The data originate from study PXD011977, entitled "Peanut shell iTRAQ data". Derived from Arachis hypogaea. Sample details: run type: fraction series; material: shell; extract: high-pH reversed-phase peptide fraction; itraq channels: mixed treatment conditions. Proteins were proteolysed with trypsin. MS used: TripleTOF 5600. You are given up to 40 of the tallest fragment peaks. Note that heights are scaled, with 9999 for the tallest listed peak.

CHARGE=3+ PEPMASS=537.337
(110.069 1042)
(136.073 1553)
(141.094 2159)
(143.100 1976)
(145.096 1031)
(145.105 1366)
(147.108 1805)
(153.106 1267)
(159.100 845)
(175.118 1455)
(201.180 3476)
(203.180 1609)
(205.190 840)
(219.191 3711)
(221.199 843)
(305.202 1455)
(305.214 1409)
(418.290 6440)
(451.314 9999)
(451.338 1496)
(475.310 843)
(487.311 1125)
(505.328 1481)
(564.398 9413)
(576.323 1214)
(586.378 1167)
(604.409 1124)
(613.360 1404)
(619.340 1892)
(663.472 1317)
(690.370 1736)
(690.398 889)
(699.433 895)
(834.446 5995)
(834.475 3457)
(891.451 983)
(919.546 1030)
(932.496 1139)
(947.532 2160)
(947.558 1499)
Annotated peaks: 451.314 y1 +K[+304.2054], 564.398 y2 +I, 663.472 y3 +V, 418.290 b1 +[+304.2054]-I, 505.328 b2 +S, 604.409 b3 +V, 834.446 b5 +N[+0.9840]D, 947.532 b6 +L, 487.311 b2-H2O, 586.378 b3-H2O, 305.214 cleaved tag
Putative IDs:
1) [+304.2054]-ISVN[+0.9840]DLVIK[+304.2054] [95%]
Modified residues: an iTRAQ 8-plex tag on the N-terminus, deamidation on N4 and an iTRAQ 8-plex tag on K9
Backbone bonds with an ion: 7 of 8
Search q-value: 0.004
Order not shown by the fragments: N4-D5